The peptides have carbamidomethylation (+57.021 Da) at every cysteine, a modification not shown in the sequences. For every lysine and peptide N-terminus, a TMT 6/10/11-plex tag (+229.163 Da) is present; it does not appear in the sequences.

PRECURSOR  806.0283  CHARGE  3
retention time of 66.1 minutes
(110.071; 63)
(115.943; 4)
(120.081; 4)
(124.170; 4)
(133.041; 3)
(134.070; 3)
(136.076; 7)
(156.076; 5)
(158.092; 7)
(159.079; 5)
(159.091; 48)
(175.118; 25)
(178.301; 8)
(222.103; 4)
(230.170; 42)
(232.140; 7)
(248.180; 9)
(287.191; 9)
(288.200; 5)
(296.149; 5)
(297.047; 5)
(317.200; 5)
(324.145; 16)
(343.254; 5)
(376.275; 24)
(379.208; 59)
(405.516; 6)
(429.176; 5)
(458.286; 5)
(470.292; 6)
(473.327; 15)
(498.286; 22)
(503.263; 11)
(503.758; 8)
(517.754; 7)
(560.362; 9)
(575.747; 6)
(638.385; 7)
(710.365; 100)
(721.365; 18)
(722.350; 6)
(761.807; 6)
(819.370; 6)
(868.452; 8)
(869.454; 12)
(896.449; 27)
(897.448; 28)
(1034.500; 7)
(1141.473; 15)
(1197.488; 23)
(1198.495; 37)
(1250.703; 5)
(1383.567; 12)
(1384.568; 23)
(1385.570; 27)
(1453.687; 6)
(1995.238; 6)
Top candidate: GPGGPDWHWGGCSDNIDFGR (99%)
Modifications: only the fixed ones | Theoretical neutral mass: 2415.0654 Da | Precursor error: -0.9 ppm | Intensity explained: 62% | Bonds covered: 10 of 19 | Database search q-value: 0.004 | Observed mass: 2415.063 Da
Identified fragments: 175.118 is y1 +R | 232.140 is y2 +G | 379.208 is y3 +F | 721.365 is y6 +NID | 1197.488 is y11 | 1383.567 is y12 +W | 287.191 is b1 +G | 498.286 is b4 +PGG | 710.365 is b6 +PD | 896.449 is b7 +W | 158.092 is y1-17 | 470.292 is a4 | 868.452 is a7 | 296.149 is internal WH-28 | 324.145 is internal WH | 110.071 is imm H | 120.081 is imm F | 159.091 is imm W | 230.170 is whole tag | 897.448 is b7 M+1

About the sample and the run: The study covers Homo sapiens and Mus musculus. Conditions of this sample: method: TMT isobaric labelling, high pH reversed-phase fractionation, nanoLC-MS/MS DDA; fraction: fraction 10. Enzymatic digestion was performed using trypsin. Fragmentation type: HCD.